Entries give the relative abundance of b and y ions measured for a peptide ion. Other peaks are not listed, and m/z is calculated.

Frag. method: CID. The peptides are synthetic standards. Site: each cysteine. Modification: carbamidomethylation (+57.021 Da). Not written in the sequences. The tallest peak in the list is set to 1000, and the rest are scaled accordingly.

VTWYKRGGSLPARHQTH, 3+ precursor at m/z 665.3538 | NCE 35
193.095  2 = y3²⁺, 201.123  19 = b2, 257.124  40 = y2, 261.625  2 = y4²⁺, 375.194  18 = y6²⁺, 385.183  17 = y3, 387.203  12 = b3, 417.735  4 = b6²⁺
423.720  250 = y7²⁺, 446.245  3 = b7²⁺, 474.756  55 = b8²⁺, 480.262  28 = y8²⁺, 518.272  11 = b9²⁺, 522.242  50 = y4, 550.266  16 = b4, 552.289  25 = y10²⁺
574.814  73 = b10²⁺, 580.800  39 = y11²⁺, 623.341  29 = b11²⁺, 678.343  22 = y5, 678.361  22 = b5, 722.898  157 = y13²⁺, 736.910  170 = b13²⁺, 749.380  53 = y6
804.429  327 = y14²⁺, 805.439  312 = b14²⁺, 834.462  22 = b6, 846.433  485 = y7, 869.468  441 = b15²⁺, 891.484  22 = b7, 897.469  1000 = y15²⁺, 919.992  555 = b16²⁺
947.993  243 = y16²⁺, 948.505  243 = b8, 959.517  14 = y8, 1035.537  7 = b9, 1046.549  11 = y9, 1103.570  6 = y10, 1148.621  108 = b10, 1160.592  11 = y11
1245.674  1 = b11, 1316.693  3 = y12, 1316.711  3 = b12, 1472.812  1 = b13

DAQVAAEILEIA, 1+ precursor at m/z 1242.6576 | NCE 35
414.198  1 = b4, 445.266  1 = y4, 485.235  2 = b5, 556.273  6 = b6, 558.350  1 = y5, 685.315  29 = b7, 687.392  2 = y6, 758.429  1 = y7
798.399  125 = b8, 829.467  1 = y8, 911.483  151 = b9, 928.535  1 = y9, 1040.526  642 = b10, 1056.594  1 = y10, 1127.631  1 = y11, 1153.610  1000 = b11

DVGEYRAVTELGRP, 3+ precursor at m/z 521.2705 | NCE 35
165.100  1 = y3²⁺, 215.103  64 = b2, 221.642  2 = y4²⁺, 272.124  8 = b3, 272.172  8 = y2, 286.164  4 = y5²⁺, 329.193  146 = y3, 336.687  40 = y6²⁺
360.669  3 = b6²⁺, 386.222  4 = y7²⁺, 396.188  11 = b7²⁺, 401.167  19 = b4, 421.740  2 = y8²⁺, 442.277  52 = y4, 445.722  92 = b8²⁺, 496.246  26 = b9²⁺
499.791  11 = y9²⁺, 560.767  51 = b10²⁺, 564.230  3 = b5, 571.320  32 = y5, 581.322  60 = y10²⁺, 617.309  108 = b11²⁺, 645.820  34 = b12²⁺, 645.844  34 = y11²⁺
672.367  108 = y6, 674.354  1000 = y12²⁺, 720.331  4 = b6, 723.870  152 = b13²⁺, 723.889  152 = y13²⁺, 771.436  2 = y7, 791.368  14 = b7, 842.473  1 = y8
890.437  24 = b8, 991.484  4 = b9, 998.574  1 = y9, 1120.527  11 = b10, 1161.637  1 = y10